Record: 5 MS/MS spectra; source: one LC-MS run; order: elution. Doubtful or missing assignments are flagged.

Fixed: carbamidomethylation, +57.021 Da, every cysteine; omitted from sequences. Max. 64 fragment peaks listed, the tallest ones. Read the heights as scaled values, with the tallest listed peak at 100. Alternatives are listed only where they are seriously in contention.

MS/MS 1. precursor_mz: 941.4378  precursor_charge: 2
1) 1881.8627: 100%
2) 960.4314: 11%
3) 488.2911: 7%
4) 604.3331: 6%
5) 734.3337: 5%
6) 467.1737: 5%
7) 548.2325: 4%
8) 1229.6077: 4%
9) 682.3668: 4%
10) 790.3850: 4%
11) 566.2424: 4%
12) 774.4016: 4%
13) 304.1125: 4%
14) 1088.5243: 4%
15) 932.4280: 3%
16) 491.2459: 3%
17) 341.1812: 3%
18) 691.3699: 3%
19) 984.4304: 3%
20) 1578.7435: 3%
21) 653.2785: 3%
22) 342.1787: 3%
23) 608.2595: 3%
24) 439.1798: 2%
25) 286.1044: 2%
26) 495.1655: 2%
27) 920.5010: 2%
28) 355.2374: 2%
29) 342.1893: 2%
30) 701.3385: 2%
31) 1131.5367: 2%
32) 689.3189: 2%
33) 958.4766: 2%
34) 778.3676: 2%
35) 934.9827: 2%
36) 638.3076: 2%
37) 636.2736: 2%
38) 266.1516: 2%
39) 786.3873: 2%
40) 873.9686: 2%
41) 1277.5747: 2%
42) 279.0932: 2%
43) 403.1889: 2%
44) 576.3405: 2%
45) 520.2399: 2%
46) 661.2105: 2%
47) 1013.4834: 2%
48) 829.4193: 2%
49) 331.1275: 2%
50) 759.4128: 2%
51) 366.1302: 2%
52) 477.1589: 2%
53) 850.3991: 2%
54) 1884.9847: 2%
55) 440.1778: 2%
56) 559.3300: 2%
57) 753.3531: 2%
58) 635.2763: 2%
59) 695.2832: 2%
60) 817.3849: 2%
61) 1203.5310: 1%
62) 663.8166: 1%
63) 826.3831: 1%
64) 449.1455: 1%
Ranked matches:
  TSDYVSVGDFEGHPMLK (fairly high)
PTMs: none
Monoisotopic mass: 1880.8615 Da
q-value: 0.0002
Order not fixed by the main ion series: T1-D3, V7-D9, F10-E11, G12-H13, P14-K17
Interpreted peaks:
1) 1881.8627: 100% (parent+)
2) 960.4314: 11% (none)
3) 488.2911: 7% (y4+)
4) 604.3331: 6% (none)
5) 734.3337: 5% (b7-H2O+)
6) 467.1737: 5% (b4+)
7) 548.2325: 4% (b5-H2O+)
8) 1229.6077: 4% (y11+)
9) 682.3668: 4% (y6+)
10) 790.3850: 4% (none)
11) 566.2424: 4% (b5+)
12) 774.4016: 4% (none)
13) 304.1125: 4% (b3+)
14) 1088.5243: 4% (none)
15) 932.4280: 3% (parent-H2O++)
16) 491.2459: 3% (none)
17) 341.1812: 3% (none)
18) 691.3699: 3% (none)
19) 984.4304: 3% (none)
20) 1578.7435: 3% (y14+)
21) 653.2785: 3% (b6+)
22) 342.1787: 3% (none)
23) 608.2595: 3% (none)
24) 439.1798: 2% (a4+)
25) 286.1044: 2% (b3-H2O+)
26) 495.1655: 2% (none)
27) 920.5010: 2% (none)
28) 355.2374: 2% (none)
29) 342.1893: 2% (none)
30) 701.3385: 2% (none)
31) 1131.5367: 2% (none)
32) 689.3189: 2% (none)
33) 958.4766: 2% (y8+)
34) 778.3676: 2% (none)
35) 934.9827: 2% (none)
36) 638.3076: 2% (none)
37) 636.2736: 2% (none)
38) 266.1516: 2% (none)
39) 786.3873: 2% (none)
40) 873.9686: 2% (none)
41) 1277.5747: 2% (none)
42) 279.0932: 2% (none)
43) 403.1889: 2% (none)
44) 576.3405: 2% (none)
45) 520.2399: 2% (none)
46) 661.2105: 2% (none)
47) 1013.4834: 2% (none)
48) 829.4193: 2% (none)
49) 331.1275: 2% (none)
50) 759.4128: 2% (none)
51) 366.1302: 2% (none)
52) 477.1589: 2% (none)
53) 850.3991: 2% (none)
54) 1884.9847: 2% (none)
55) 440.1778: 2% (none)
56) 559.3300: 2% (none)
57) 753.3531: 2% (none)
58) 635.2763: 2% (none)
59) 695.2832: 2% (none)
60) 817.3849: 2% (none)
61) 1203.5310: 1% (none)
62) 663.8166: 1% (none)
63) 826.3831: 1% (none)
64) 449.1455: 1% (none)

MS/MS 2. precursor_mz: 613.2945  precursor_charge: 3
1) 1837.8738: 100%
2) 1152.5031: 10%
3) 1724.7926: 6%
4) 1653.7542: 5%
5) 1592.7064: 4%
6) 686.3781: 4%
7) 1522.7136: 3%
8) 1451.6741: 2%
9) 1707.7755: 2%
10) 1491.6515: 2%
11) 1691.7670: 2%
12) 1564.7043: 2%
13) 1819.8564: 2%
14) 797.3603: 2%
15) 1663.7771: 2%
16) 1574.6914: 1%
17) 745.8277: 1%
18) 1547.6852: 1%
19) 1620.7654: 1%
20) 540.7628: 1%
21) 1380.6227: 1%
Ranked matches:
  LAMAAFSPPLDPAGNTVK plus a calcium ion in place of two protons (+37.947 Da), site not determined (fairly high)
Interpreted peaks:
1) 1837.8738: 100% (parent+)
2) 1152.5031: 10% (b11+)
3) 1724.7926: 6% (y17+)
4) 1653.7542: 5% (y16+)
5) 1592.7064: 4% (b16+)
6) 686.3781: 4% (y7+)
7) 1522.7136: 3% (y15+)
8) 1451.6741: 2% (y14+)
9) 1707.7755: 2% (y17-NH3+)
10) 1491.6515: 2% (b15+)
11) 1691.7670: 2% (b17+)
12) 1564.7043: 2% (a16+)
13) 1819.8564: 2% (none)
14) 797.3603: 2% (none)
15) 1663.7771: 2% (a17+)
16) 1574.6914: 1% (b16-H2O+)
17) 745.8277: 1% (none)
18) 1547.6852: 1% (none)
19) 1620.7654: 1% (none)
20) 540.7628: 1% (none)
21) 1380.6227: 1% (none)

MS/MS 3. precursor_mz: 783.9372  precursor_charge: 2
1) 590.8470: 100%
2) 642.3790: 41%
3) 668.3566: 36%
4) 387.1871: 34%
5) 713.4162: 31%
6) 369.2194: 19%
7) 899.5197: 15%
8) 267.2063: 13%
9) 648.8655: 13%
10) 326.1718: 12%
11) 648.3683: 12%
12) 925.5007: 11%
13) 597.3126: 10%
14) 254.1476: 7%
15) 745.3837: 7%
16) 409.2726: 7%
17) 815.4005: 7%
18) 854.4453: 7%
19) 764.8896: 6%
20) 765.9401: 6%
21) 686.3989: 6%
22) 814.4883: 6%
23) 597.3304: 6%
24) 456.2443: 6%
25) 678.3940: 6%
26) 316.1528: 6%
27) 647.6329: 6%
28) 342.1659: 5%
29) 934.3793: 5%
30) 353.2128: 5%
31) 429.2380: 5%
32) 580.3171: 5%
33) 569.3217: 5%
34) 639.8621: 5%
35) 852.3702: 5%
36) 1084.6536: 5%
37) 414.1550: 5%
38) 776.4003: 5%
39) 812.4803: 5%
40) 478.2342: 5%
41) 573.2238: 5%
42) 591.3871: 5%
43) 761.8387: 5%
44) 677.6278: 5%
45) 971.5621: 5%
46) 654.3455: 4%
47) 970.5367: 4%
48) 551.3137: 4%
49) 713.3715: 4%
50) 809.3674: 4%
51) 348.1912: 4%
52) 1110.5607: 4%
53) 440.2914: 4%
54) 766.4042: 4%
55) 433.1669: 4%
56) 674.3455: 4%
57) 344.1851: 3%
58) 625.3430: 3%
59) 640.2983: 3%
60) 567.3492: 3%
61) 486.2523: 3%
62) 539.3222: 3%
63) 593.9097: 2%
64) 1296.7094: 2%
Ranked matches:
  ASLDPLASVAPDLVAK (fairly high)
PTMs: none
Monoisotopic mass: 1565.8665 Da
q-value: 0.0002
Order not fixed by the main ion series: A1-L3, P5-L6, P11-K16
Interpreted peaks:
1) 590.8470: 100% (y12++)
2) 642.3790: 41% (y6+)
3) 668.3566: 36% (b7+)
4) 387.1871: 34% (b4+)
5) 713.4162: 31% (y7+)
6) 369.2194: 19% (none)
7) 899.5197: 15% (y9+)
8) 267.2063: 13% (none)
9) 648.8655: 13% (y13++ 13C)
10) 326.1718: 12% (internal-LDP)
11) 648.3683: 12% (y13++)
12) 925.5007: 11% (b10+)
13) 597.3126: 10% (none)
14) 254.1476: 7% (b3-H2O+)
15) 745.3837: 7% (none)
16) 409.2726: 7% (none)
17) 815.4005: 7% (none)
18) 854.4453: 7% (b9+)
19) 764.8896: 6% (none)
20) 765.9401: 6% (none)
21) 686.3989: 6% (none)
22) 814.4883: 6% (none)
23) 597.3304: 6% (b6+)
24) 456.2443: 6% (none)
25) 678.3940: 6% (none)
26) 316.1528: 6% (none)
27) 647.6329: 6% (none)
28) 342.1659: 5% (none)
29) 934.3793: 5% (none)
30) 353.2128: 5% (none)
31) 429.2380: 5% (none)
32) 580.3171: 5% (none)
33) 569.3217: 5% (none)
34) 639.8621: 5% (y13-NH3++)
35) 852.3702: 5% (none)
36) 1084.6536: 5% (none)
37) 414.1550: 5% (none)
38) 776.4003: 5% (none)
39) 812.4803: 5% (y8+)
40) 478.2342: 5% (none)
41) 573.2238: 5% (none)
42) 591.3871: 5% (none)
43) 761.8387: 5% (none)
44) 677.6278: 5% (none)
45) 971.5621: 5% (none)
46) 654.3455: 4% (none)
47) 970.5367: 4% (none)
48) 551.3137: 4% (none)
49) 713.3715: 4% (none)
50) 809.3674: 4% (none)
51) 348.1912: 4% (none)
52) 1110.5607: 4% (none)
53) 440.2914: 4% (none)
54) 766.4042: 4% (none)
55) 433.1669: 4% (none)
56) 674.3455: 4% (none)
57) 344.1851: 3% (none)
58) 625.3430: 3% (none)
59) 640.2983: 3% (none)
60) 567.3492: 3% (none)
61) 486.2523: 3% (none)
62) 539.3222: 3% (none)
63) 593.9097: 2% (none)
64) 1296.7094: 2% (none)

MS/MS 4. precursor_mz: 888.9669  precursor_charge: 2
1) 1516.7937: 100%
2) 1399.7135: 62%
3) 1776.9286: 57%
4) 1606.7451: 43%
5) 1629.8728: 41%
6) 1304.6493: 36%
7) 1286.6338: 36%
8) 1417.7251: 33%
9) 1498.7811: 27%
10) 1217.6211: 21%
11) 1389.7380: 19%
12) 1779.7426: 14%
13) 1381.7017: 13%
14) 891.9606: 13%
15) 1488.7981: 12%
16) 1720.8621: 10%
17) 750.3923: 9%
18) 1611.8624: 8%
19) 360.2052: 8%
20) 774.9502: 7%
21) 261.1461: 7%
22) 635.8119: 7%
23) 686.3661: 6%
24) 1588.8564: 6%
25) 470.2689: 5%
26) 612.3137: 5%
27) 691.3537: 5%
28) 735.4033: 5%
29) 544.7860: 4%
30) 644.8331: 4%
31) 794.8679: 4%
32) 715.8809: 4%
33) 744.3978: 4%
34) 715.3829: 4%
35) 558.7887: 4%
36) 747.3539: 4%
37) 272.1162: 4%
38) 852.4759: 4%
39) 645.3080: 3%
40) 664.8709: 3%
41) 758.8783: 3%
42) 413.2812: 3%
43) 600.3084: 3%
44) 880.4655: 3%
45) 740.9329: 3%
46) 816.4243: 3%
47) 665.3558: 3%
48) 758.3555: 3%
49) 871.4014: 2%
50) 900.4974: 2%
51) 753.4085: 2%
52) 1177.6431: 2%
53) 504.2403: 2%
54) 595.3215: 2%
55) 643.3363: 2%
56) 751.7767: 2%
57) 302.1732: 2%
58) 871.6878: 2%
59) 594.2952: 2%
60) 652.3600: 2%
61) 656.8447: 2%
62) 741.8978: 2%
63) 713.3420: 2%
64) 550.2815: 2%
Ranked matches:
  STPEHPVLNIESIVIE (low)
Interpreted peaks:
1) 1516.7937: 100% (b14+)
2) 1399.7135: 62% (b13-H2O+)
3) 1776.9286: 57% (parent+)
4) 1606.7451: 43% (none)
5) 1629.8728: 41% (b15+)
6) 1304.6493: 36% (b12+)
7) 1286.6338: 36% (b12-H2O+)
8) 1417.7251: 33% (b13+)
9) 1498.7811: 27% (b14-H2O+)
10) 1217.6211: 21% (b11+)
11) 1389.7380: 19% (a13+)
12) 1779.7426: 14% (none)
13) 1381.7017: 13% (none)
14) 891.9606: 13% (none)
15) 1488.7981: 12% (a14+)
16) 1720.8621: 10% (none)
17) 750.3923: 9% (b14-NH3++)
18) 1611.8624: 8% (b15-H2O+)
19) 360.2052: 8% (none)
20) 774.9502: 7% (none)
21) 261.1461: 7% (y2+)
22) 635.8119: 7% (none)
23) 686.3661: 6% (none)
24) 1588.8564: 6% (y14+)
25) 470.2689: 5% (none)
26) 612.3137: 5% (none)
27) 691.3537: 5% (none)
28) 735.4033: 5% (none)
29) 544.7860: 4% (b10++)
30) 644.8331: 4% (none)
31) 794.8679: 4% (none)
32) 715.8809: 4% (none)
33) 744.3978: 4% (none)
34) 715.3829: 4% (none)
35) 558.7887: 4% (none)
36) 747.3539: 4% (none)
37) 272.1162: 4% (none)
38) 852.4759: 4% (none)
39) 645.3080: 3% (none)
40) 664.8709: 3% (none)
41) 758.8783: 3% (none)
42) 413.2812: 3% (none)
43) 600.3084: 3% (b11-H2O++)
44) 880.4655: 3% (parent-NH3++)
45) 740.9329: 3% (none)
46) 816.4243: 3% (none)
47) 665.3558: 3% (none)
48) 758.3555: 3% (none)
49) 871.4014: 2% (none)
50) 900.4974: 2% (none)
51) 753.4085: 2% (none)
52) 1177.6431: 2% (none)
53) 504.2403: 2% (none)
54) 595.3215: 2% (none)
55) 643.3363: 2% (none)
56) 751.7767: 2% (none)
57) 302.1732: 2% (none)
58) 871.6878: 2% (none)
59) 594.2952: 2% (none)
60) 652.3600: 2% (none)
61) 656.8447: 2% (none)
62) 741.8978: 2% (none)
63) 713.3420: 2% (none)
64) 550.2815: 2% (none)

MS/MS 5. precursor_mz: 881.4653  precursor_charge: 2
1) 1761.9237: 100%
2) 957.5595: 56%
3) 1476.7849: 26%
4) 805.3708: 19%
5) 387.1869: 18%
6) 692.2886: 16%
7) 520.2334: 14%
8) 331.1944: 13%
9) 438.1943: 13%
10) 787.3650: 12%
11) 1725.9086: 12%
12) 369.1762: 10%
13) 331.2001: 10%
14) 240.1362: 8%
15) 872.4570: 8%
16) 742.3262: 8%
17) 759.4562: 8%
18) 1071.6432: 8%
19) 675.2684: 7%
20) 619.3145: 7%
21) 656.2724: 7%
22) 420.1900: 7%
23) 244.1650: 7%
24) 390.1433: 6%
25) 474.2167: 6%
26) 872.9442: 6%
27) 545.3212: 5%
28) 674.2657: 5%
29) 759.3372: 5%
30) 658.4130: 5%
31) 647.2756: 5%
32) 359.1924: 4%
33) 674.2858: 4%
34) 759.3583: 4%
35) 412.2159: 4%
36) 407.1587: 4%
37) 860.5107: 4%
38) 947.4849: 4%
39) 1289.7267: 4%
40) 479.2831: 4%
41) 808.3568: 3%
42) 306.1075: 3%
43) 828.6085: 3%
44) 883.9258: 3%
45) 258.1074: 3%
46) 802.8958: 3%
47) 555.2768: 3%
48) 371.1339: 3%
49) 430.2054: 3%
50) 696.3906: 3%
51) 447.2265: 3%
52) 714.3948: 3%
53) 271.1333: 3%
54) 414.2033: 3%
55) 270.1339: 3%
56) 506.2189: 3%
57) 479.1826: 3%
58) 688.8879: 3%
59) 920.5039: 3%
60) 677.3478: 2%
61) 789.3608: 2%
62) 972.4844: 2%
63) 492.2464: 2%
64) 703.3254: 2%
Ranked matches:
  EGVTSW(diox)LPTTLTLSPK (fairly high)
PTMs: dioxidation on W6
Monoisotopic mass: 1760.9196 Da
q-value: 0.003
Order not fixed by the main ion series: E1-V3, T12-L13, P15-K16
Interpreted peaks:
1) 1761.9237: 100% (parent+)
2) 957.5595: 56% (y9+)
3) 1476.7849: 26% (y13+)
4) 805.3708: 19% (b7+)
5) 387.1869: 18% (b4+)
6) 692.2886: 16% (b6+)
7) 520.2334: 14% (none)
8) 331.1944: 13% (none)
9) 438.1943: 13% (none)
10) 787.3650: 12% (b7-H2O+)
11) 1725.9086: 12% (none)
12) 369.1762: 10% (b4-H2O+)
13) 331.2001: 10% (y3+)
14) 240.1362: 8% (none)
15) 872.4570: 8% (parent-H2O++)
16) 742.3262: 8% (none)
17) 759.4562: 8% (y7+)
18) 1071.6432: 8% (none)
19) 675.2684: 7% (none)
20) 619.3145: 7% (none)
21) 656.2724: 7% (none)
22) 420.1900: 7% (none)
23) 244.1650: 7% (y2+)
24) 390.1433: 6% (none)
25) 474.2167: 6% (b5+)
26) 872.9442: 6% (parent-NH3++)
27) 545.3212: 5% (y5+)
28) 674.2657: 5% (none)
29) 759.3372: 5% (none)
30) 658.4130: 5% (y6+)
31) 647.2756: 5% (none)
32) 359.1924: 4% (a4+)
33) 674.2858: 4% (b6-H2O+)
34) 759.3583: 4% (none)
35) 412.2159: 4% (none)
36) 407.1587: 4% (none)
37) 860.5107: 4% (y8+)
38) 947.4849: 4% (none)
39) 1289.7267: 4% (none)
40) 479.2831: 4% (y9++)
41) 808.3568: 3% (none)
42) 306.1075: 3% (internal-SW(diox))
43) 828.6085: 3% (none)
44) 883.9258: 3% (none)
45) 258.1074: 3% (none)
46) 802.8958: 3% (none)
47) 555.2768: 3% (none)
48) 371.1339: 3% (none)
49) 430.2054: 3% (none)
50) 696.3906: 3% (none)
51) 447.2265: 3% (none)
52) 714.3948: 3% (none)
53) 271.1333: 3% (none)
54) 414.2033: 3% (none)
55) 270.1339: 3% (none)
56) 506.2189: 3% (none)
57) 479.1826: 3% (none)
58) 688.8879: 3% (none)
59) 920.5039: 3% (none)
60) 677.3478: 2% (none)
61) 789.3608: 2% (none)
62) 972.4844: 2% (none)
63) 492.2464: 2% (none)
64) 703.3254: 2% (none)

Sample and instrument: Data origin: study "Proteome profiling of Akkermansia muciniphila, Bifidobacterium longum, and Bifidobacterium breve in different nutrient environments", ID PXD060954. The sample was prepared from Akkermansia muciniphila ATCC BAA-835. Experimental condition: strain: ATCC BAA-835; treatment: monoculture; medium: BHI base medium; material: cell pellet; time: 24 h. Peptides were produced with trypsin as the protease. Spectrometer: timsTOF Pro.